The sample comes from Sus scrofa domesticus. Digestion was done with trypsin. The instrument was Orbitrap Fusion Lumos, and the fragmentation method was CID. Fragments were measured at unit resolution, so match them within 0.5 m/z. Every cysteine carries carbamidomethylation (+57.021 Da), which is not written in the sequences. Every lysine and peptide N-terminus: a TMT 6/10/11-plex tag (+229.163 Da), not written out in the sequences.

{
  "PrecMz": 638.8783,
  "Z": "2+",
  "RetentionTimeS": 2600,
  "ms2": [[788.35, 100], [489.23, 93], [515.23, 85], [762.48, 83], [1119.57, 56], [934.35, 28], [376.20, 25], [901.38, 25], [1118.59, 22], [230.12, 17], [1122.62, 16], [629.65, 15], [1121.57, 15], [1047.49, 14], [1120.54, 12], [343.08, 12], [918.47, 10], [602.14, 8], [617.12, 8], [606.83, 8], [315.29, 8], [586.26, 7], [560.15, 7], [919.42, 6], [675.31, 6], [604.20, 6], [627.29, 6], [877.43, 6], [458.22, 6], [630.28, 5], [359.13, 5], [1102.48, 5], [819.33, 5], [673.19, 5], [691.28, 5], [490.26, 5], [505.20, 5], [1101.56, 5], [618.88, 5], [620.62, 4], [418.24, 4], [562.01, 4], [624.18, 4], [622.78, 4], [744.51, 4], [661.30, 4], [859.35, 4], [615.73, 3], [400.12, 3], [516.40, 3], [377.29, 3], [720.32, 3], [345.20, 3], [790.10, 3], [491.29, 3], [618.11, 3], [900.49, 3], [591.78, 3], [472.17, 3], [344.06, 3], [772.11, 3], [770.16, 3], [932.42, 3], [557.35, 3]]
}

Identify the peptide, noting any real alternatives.
LGDSADLK (0.99)

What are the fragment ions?
  788.35 b6
  489.23 y2
  515.23 b3
  762.48 y5
  934.35 y7
  376.20 y1
  901.38 b7
  629.65 precursor-H2O++
  343.08 b1
  602.14 b4
  315.29 a1
  586.26 y3-H2O
  675.31 y4
  604.20 y3
  877.43 y6
  359.13 y1-NH3
  673.19 b5
  490.26 y2 iso1
  859.35 y6-H2O
  400.12 b2
  516.40 b3 iso1
  377.29 y1 iso1
  472.17 y2-NH3